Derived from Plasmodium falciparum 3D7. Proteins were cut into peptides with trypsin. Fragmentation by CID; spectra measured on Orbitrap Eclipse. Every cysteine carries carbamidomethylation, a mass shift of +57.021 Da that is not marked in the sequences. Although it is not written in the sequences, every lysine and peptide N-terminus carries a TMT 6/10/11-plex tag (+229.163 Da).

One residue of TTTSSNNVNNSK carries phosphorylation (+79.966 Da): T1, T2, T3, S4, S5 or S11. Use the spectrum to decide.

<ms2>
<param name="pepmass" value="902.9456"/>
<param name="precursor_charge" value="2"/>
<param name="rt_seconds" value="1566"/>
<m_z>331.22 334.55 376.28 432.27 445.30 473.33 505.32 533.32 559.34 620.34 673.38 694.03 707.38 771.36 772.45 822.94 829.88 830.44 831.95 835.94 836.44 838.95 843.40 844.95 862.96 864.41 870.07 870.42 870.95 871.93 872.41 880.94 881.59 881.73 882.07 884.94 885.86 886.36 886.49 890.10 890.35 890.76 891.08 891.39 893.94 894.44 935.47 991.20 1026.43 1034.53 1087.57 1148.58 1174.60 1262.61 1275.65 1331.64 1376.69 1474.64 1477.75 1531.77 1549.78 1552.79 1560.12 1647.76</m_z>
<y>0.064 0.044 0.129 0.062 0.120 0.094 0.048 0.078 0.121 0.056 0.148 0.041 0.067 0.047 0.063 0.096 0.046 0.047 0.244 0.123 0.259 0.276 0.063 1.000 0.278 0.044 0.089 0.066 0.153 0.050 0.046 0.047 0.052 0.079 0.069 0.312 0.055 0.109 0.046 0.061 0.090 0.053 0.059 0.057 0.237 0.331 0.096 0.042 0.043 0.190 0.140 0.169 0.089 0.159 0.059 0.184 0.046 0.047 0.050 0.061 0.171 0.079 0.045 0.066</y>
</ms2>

The modification must be on S11, not on S5, to fit b8 at 1034.53, b9 at 1148.58 and b10 at 1262.61. Ion(s) b8 at 1034.53, b9 at 1148.58 and b10 at 1262.61: match for S11, no match for S4. The site that agrees with b8 at 1034.53, b9 at 1148.58 and b10 at 1262.61 is S11 and not T3. The site is S11, that is, TTTSSNNVNNS[+79.9663]K.

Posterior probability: 0.99
Assigned peaks: 894.44 [precursor-NH3²⁺] | 893.94 [precursor-H2O²⁺] | 1034.53 [b8] | 1331.64 [b11-H3PO4] | 1148.58 [b9] | 1262.61 [b10] | 673.38 [y4-H3PO4] | 1087.57 [y8-H3PO4] | 376.28 [y1] | 559.34 [y3-H3PO4] | 445.30 [y2-H3PO4] | 935.47 [b7] | 1174.60 [y9-H3PO4] | 533.32 [b3] | 707.38 [b5] | 331.22 [b1] | 772.45 [y5-H3PO4] | 432.27 [b2] | 1275.65 [y10-H3PO4] | 620.34 [b4] | 505.32 [a3] | 771.36 [y4] | 1376.69 [y11-H3PO4] | 886.49 [y6-H3PO4]